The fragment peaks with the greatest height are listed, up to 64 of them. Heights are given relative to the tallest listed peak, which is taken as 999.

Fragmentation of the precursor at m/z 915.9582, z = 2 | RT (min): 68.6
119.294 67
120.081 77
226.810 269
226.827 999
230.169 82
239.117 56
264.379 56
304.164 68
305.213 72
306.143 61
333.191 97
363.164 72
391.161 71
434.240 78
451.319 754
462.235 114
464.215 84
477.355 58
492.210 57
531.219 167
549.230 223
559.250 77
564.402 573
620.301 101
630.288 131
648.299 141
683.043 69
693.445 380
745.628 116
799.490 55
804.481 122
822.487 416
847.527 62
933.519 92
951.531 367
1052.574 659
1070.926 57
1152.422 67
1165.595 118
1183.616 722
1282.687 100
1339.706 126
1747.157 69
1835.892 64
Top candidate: ADTGFGVMTEEELK[TMTpro]
Match confidence: 99%
Modifications: a TMTpro tag on K14
Monoisotopic mass: 1829.9042 Da
Share of listed intensity explained: 67%
Bonds covered: 9 of 13
Neutral mass: 1829.902 Da
Residues whose order the peaks leave open: A1-F5
Peak labels:
119.294 67 n/a
120.081 77 Imm-F
226.810 269 n/a
226.827 999 n/a
230.169 82 n/a
239.117 56 n/a
264.379 56 n/a
304.164 68 int. FGV
305.213 72 tag ion
306.143 61 int. TGF
333.191 97 n/a
363.164 72 int. TGFG
391.161 71 n/a
434.240 78 n/a
451.319 754 y1
462.235 114 n/a
464.215 84 a5
477.355 58 n/a
492.210 57 b5
531.219 167 b6-H2O
549.230 223 b6
559.250 77 n/a
564.402 573 y2
620.301 101 a7
630.288 131 b7-H2O
648.299 141 b7
683.043 69 n/a
693.445 380 y3
745.628 116 n/a
799.490 55 n/a
804.481 122 y4-H2O
822.487 416 y4
847.527 62 n/a
933.519 92 y5-H2O
951.531 367 y5
1052.574 659 y6
1070.926 57 n/a
1152.422 67 n/a
1165.595 118 n/a
1183.616 722 y7
1282.687 100 y8
1339.706 126 y9
1747.157 69 n/a
1835.892 64 n/a

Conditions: The digest was prepared with trypsin. Mass spectrometer: Orbitrap Fusion Lumos.